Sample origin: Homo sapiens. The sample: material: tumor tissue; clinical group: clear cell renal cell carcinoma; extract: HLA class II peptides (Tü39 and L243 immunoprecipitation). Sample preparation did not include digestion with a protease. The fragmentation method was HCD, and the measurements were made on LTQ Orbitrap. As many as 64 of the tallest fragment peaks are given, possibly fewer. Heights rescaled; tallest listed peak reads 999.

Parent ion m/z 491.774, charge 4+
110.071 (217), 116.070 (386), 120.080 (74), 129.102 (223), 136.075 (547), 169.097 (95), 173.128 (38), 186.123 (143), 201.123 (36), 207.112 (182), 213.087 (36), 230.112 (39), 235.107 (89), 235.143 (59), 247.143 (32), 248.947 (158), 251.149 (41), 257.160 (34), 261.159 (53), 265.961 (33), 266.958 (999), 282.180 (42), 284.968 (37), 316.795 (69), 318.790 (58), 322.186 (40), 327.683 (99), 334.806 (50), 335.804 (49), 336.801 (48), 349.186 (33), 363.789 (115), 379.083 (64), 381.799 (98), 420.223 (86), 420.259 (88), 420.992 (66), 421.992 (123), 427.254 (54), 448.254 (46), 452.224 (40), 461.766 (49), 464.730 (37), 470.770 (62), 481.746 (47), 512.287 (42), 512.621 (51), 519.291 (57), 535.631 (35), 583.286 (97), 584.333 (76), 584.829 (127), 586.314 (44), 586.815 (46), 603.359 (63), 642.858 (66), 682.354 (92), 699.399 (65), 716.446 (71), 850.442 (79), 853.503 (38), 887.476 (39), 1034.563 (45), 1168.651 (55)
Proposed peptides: {"YAGKYVPAIAHLIHSLNP": 0.99}
Mods: none | Intensity explained: 45% | Cleavages seen: 12 of 17 | Precursor neutral mass: 1963.067 Da | Residues whose order the peaks leave open: Y1-A2, G3-K4, P7-A8, I9-A10, S15-L16
Ions assigned: 110.071 [immonium H], 116.070 [y1], 136.075 [immonium Y], 207.112 [a2], 213.087 [y2-NH3], 230.112 [y2], 235.107 [b2], 257.160 [internal AGK], 282.180 [internal PAI], 322.186 [internal IAH], 349.186 [internal GKY], 420.223 [b4], 448.254 [internal GKYV], 452.224 [internal HSLN], 512.287 [b14^3], 512.621 [b14^3+i], 583.286 [b5], 584.333 [y11-H2O^2], 584.829 [y11-NH3^2], 586.314 [b11^2], 586.815 [b11^2+i], 603.359 [internal PAIAHL], 642.858 [b12^2], 682.354 [b6], 699.399 [b13^2], 850.442 [b8], 1034.563 [b10], 1168.651 [y11-NH3]